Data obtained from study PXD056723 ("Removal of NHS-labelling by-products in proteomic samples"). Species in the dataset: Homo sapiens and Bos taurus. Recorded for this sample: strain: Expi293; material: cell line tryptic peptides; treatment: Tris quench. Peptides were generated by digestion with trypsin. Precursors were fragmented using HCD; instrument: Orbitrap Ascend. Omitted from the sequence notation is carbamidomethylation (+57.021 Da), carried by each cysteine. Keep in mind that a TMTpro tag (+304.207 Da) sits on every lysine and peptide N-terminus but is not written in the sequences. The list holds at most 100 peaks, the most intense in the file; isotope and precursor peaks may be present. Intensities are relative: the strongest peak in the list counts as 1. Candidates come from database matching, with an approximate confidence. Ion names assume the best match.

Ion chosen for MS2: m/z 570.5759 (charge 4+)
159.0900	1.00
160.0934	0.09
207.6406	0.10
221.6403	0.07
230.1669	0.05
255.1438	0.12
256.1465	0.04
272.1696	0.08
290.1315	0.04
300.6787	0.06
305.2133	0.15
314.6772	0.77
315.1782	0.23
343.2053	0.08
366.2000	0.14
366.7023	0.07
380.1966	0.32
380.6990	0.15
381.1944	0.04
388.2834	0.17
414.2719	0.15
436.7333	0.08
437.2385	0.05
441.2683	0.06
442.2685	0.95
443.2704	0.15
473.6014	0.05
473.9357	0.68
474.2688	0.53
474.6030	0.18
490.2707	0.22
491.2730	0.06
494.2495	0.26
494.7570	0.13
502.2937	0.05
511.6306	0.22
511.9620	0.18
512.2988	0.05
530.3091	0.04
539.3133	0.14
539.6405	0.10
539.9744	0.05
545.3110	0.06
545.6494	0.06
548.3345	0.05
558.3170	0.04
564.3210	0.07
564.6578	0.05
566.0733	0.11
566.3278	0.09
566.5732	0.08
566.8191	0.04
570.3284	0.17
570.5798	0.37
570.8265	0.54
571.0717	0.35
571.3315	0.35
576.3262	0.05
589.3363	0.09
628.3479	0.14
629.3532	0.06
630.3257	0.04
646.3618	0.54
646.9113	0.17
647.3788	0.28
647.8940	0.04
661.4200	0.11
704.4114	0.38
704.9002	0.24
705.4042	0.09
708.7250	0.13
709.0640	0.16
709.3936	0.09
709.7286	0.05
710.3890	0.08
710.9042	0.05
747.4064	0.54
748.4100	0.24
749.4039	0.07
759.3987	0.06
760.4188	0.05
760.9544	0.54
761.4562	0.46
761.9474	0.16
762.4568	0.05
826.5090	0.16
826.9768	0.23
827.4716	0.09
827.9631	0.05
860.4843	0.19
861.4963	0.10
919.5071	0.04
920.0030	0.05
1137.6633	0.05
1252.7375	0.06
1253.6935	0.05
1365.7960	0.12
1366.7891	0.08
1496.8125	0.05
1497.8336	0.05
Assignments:
ion	m/z
Imm-W	159.0900
Imm-W isotope	160.0934
b(1) 2+	221.6403
y(2)-NH3	255.1438
y(2)-NH3 isotope	256.1465
y(2)	272.1696
whole tag	305.2133
b(2) 2+	314.6772
b(2) 2+ isotope	315.1782
y(3)	343.2053
b(3) 2+	380.1966
b(3) 2+ isotope	380.6990
a(1)	414.2719
b(4) 2+	436.7333
b(4) 2+ isotope	437.2385
b(1)	442.2685
b(1) isotope	443.2704
b(6) 3+	473.9357
b(6) 3+ isotope	474.2688
b(6) 3+ 2nd isotope	474.6030
y(4)	490.2707
y(4) isotope	491.2730
b(5) 2+	494.2495
b(7) 3+	511.6306
b(7) 3+ isotope	511.9620
b(7) 3+ 2nd isotope	512.2988
b(8) 3+	545.3110
b(8) 3+ isotope	545.6494
int DK	548.3345
b(9) 3+	564.3210
b(9) 3+ isotope	564.6578
precursor-H2O 4+	566.0733
precursor-NH3 4+	566.3278
precursor-NH3 4+ isotope	566.5732
precursor-NH3 4+ 2nd isotope	566.8191
y(5)	589.3363
b(2)	628.3479
b(2) isotope	629.3532
y(6)	646.3618
y(10) 2+	704.4114
y(7)	747.4064
y(7) isotope	748.4100
b(3)	759.3987
y(11) 2+	760.9544
y(11) 2+ isotope	761.4562
int DKLT	762.4568
y(8)	860.4843
y(13) 2+	919.5071
y(13) 2+ isotope	920.0030
Top candidate: HWMLDKLTGVFAPR, probability 99%
Mods: only the fixed ones | Elemental formula: C94[13C]14H169N23[15N]4O24S | Calculated monoisotopic mass: 2278.2906 Da | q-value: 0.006 | Stretches of unproven order: P13-R14